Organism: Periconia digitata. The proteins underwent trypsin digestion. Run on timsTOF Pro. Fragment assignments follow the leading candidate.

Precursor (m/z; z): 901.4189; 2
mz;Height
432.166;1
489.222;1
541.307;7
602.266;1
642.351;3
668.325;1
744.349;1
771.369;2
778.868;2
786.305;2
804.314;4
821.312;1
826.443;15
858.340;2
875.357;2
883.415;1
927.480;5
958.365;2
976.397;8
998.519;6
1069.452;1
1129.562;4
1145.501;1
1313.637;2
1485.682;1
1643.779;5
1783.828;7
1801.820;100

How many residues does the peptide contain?
Residue count: 19.

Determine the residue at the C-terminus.
It is arginine (R).

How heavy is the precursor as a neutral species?
It comes to 1800.823 Da, via (m/z − 1.00728) × 2.

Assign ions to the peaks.
m/z 432.17: b5+
m/z 541.31: y5+
m/z 642.35: y6+
m/z 778.87: y16++
m/z 786.31: b9-H2O+
m/z 804.31: b9+
m/z 826.44: y8+
m/z 875.36: b10+
m/z 927.48: y9+
m/z 976.40: b11+
m/z 998.52: y10+
m/z 1129.56: y11+
m/z 1313.64: y13+
m/z 1485.68: y15+
m/z 1643.78: y17+
m/z 1801.82: p+

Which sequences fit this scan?
  SASADGPSMATPSTPTPAR	0.99

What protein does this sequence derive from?
HECT-type E3 ubiquitin transferase (PDIGIT_LOCUS1525, A0A9W4XKK0), residues 279 to 297.

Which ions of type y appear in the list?
y5, y6, y8, y9, y10, y11, y13, y15, y16 and y17.

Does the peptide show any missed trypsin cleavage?
No missed sites.

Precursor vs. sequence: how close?
The expected m/z is 901.4229, making the error -4.4 ppm.